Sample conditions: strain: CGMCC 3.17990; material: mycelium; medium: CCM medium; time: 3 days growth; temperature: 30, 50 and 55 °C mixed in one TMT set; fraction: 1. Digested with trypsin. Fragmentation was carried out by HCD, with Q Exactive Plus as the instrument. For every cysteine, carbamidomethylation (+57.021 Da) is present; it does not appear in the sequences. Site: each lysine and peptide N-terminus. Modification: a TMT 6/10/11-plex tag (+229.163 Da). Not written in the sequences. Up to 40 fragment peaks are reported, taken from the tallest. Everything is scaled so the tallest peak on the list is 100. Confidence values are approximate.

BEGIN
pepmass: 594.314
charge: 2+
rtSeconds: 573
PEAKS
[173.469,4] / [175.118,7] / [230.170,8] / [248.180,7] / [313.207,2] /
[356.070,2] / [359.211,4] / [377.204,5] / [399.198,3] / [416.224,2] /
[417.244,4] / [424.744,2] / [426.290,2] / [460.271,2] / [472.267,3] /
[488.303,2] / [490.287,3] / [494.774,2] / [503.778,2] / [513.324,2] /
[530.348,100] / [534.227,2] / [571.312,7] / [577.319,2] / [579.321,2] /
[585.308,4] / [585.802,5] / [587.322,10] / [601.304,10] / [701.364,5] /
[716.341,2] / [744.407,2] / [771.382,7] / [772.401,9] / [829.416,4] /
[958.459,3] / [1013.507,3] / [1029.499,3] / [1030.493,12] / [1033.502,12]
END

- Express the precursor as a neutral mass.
  It comes to 1186.613 Da, via (m/z − 1.00728) × 2.

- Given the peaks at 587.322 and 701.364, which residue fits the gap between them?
  Delta = 114.042; match: asparagine (N) (residue mass 114.043).

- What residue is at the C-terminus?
  Arginine, R.

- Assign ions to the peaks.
  175.118 [y_1], 416.224 [y_4], 601.304 [y_6], 829.416 [y_8], 359.211 [b_1], 587.322 [b_3], 701.364 [b_4], 772.401 [b_5], 1013.507 [b_8], 399.198 [y_4-17], 744.407 [a_5], 585.308 [precursor-18^2], 585.802 [precursor-17^2], 230.170 [intact tag]

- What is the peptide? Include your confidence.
  ELDNAPSGR - confident, 99%

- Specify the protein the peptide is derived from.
  PDZ GRASP-type domain-containing protein (CTHT_0067440, G0SGT0, Chaetomium thermophilum), residues 303 to 311.

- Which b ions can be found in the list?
  b1, b3, b4, b5 and b8.

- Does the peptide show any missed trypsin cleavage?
  No.